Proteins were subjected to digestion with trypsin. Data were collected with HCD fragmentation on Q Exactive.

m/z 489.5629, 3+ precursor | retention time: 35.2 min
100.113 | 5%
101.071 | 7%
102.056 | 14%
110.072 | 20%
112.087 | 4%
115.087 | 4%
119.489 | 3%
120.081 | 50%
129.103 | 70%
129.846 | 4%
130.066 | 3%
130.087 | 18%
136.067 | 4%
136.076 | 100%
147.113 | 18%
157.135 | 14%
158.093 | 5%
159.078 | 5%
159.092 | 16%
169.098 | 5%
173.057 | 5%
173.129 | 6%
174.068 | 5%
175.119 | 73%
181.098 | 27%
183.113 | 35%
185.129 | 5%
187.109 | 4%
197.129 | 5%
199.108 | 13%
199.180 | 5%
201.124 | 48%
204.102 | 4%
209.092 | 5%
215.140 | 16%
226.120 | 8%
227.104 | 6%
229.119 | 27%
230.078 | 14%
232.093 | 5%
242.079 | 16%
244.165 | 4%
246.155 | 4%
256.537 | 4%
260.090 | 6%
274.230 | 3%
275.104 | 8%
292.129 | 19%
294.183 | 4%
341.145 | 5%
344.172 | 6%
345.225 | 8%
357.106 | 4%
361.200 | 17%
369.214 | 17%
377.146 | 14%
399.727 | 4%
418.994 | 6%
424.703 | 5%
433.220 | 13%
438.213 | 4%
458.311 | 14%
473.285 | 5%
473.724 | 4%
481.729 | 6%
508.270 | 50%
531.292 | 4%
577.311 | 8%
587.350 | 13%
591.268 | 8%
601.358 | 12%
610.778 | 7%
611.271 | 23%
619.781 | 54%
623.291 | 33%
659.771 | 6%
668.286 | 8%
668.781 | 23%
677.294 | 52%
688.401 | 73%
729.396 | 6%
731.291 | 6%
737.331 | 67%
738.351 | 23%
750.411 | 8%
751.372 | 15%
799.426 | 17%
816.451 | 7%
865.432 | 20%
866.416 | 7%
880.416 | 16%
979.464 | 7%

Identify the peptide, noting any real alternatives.
1. LDGSDNKNDFWR (confidence 0.99)

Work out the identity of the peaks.
imm R-NH3 = 112.087 | imm F = 120.081 | y1-NH3 = 158.093 | imm W = 159.092 | internal DG = 173.057 | y1 = 175.119 | a2 = 201.124 | b2 = 229.119 | internal DN = 230.078 | internal DGS-H2O = 242.079 | internal DGS = 260.090 | y2-NH3 = 344.172 | y2 = 361.200 | internal NDF = 377.146 | y6-NH3^2 = 424.703 | y6^2 = 433.220 | y7-NH3^2 = 481.729 | y3 = 508.270 | y9^2 = 591.268 | y10-H2O^2 = 610.778 | y10-NH3^2 = 611.271 | y10^2 = 619.781 | y4 = 623.291 | y11-H2O^2 = 668.286 | y11-NH3^2 = 668.781 | y11^2 = 677.294 | y5 = 737.331 | y6 = 865.432 | y7 = 979.464